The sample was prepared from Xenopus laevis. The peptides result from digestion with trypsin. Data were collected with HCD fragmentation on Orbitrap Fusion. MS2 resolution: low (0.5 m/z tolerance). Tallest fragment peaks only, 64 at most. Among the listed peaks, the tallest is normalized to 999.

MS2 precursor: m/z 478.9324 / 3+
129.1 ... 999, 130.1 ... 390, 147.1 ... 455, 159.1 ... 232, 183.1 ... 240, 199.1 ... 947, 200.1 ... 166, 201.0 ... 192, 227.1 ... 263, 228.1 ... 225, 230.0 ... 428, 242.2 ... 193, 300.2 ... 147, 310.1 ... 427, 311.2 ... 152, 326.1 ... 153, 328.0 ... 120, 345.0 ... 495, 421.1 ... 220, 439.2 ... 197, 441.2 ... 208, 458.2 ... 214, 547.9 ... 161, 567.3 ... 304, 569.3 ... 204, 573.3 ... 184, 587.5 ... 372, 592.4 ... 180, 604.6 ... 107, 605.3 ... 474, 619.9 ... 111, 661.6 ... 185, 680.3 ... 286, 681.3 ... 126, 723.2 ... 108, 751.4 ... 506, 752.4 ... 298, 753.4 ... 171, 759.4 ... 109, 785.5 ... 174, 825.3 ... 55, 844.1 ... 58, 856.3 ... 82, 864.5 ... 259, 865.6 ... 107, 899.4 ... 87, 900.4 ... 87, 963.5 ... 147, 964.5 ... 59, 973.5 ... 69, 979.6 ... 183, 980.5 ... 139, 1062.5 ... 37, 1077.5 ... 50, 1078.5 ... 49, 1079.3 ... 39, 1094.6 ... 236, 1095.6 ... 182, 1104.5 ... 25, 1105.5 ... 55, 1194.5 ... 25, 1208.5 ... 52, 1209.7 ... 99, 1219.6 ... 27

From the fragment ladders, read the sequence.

The precursor at m/z 478.9324, charge 3+, has a neutral mass of 1433.775 Da.

y series read C-terminus first; origin at water plus a proton (19.018):
y1 147.1: +128.1 = K/Q
y2 310.1: +163.0 = Y
y3 439.2: +129.1 = E
y4 567.3: +128.1 = K/Q
y5 680.3: +113.0 = L/I
y6 751.4: +71.1 = A
y7 864.5: +113.1 = L/I
y8 979.6: +115.1 = D
y9 1094.6: +115.0 = D
y10 1208.5: +113.9 = N
Whole peptide (MH+) minus the last y ion: 226.3 = maybe E + P, or L/I + L/I; order not shown

Sequence with mass gaps: {226.3}NDDLAL(K/Q)EY(K/Q). L stands for leucine or isoleucine, which have the same mass.

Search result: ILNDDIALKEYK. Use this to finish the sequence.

- IL: calculated 226.168, observed 226.3
Whole peptide: calculated 1433.777 Da, measured 1433.775.

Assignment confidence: 99%
Peak assignments: 129.1 [y1-18], 147.1 [y1], 199.1 [a2], 227.1 [b2], 310.1 [y2], 421.1 [y3-18], 439.2 [y3], 441.2 [y11^3], 547.9 [y9^2], 567.3 [y4], 661.6 [y11^2], 680.3 [y5], 681.3 [y5 iso1], 751.4 [y6], 752.4 [y6 iso1], 864.5 [y7], 865.6 [y7 iso1], 979.6 [y8], 980.5 [y8 iso1], 1077.5 [y9-17], 1094.6 [y9], 1095.6 [y9 iso1], 1208.5 [y10]